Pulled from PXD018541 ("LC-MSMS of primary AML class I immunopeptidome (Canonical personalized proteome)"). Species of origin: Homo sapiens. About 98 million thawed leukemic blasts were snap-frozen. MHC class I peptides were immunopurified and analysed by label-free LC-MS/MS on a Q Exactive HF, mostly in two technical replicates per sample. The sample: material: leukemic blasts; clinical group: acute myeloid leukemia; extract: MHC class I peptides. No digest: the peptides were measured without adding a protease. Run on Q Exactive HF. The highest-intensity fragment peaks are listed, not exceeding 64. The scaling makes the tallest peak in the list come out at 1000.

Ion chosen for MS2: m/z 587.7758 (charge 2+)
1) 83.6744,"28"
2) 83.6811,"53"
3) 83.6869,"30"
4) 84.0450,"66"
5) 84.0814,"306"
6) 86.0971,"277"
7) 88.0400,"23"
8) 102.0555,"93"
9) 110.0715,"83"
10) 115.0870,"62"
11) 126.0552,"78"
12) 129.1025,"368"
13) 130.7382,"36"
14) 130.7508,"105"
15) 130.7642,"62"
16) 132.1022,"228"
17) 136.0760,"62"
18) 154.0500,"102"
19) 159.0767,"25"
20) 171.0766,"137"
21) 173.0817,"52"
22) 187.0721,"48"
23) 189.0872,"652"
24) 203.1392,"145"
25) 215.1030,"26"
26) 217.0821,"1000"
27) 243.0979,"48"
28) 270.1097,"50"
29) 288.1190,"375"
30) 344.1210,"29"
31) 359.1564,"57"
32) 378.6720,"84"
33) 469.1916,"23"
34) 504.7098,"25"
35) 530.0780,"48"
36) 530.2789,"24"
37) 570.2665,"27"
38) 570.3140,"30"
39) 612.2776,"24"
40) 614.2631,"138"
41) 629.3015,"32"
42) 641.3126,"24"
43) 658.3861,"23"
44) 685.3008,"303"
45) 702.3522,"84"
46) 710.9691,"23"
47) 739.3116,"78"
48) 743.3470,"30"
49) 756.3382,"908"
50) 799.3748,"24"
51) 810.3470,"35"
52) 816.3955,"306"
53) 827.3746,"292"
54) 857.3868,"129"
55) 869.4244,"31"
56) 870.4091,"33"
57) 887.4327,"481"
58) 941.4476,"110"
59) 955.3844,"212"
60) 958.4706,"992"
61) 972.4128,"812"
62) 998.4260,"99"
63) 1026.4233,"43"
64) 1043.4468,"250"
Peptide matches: {"SEAANRNNDAL": "99%"}
PTMs: none; Chemical formula: C45H75N17O20; Precursor mass error: -0.3 ppm; Explained intensity: 64%; Backbone bonds with an ion: 9 of 10; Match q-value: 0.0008; Protein's organism: Homo sapiens; Precursor neutral mass: 1173.537 Da
Peak annotations:
84.0450  E-H2O immonium
86.0971  L/I immonium
88.0400  D immonium
102.0555  E immonium
132.1022  y1
159.0767  internal DA-CO
187.0721  internal DA
189.0872  a2
203.1392  y2
217.0821  b2
270.1097  b3-H2O
288.1190  b3
344.1210  internal NND
359.1564  b4
612.2776  b6-NH3
629.3015  b6
702.3522  y6
743.3470  b7
799.3748  y7-NH3
816.3955  y7
857.3868  b8
869.4244  y8-H2O
870.4091  y8-NH3
887.4327  y8
941.4476  y9-NH3
955.3844  b9-NH3
958.4706  y9
972.4128  b9
1026.4233  b10-NH3
1043.4468  b10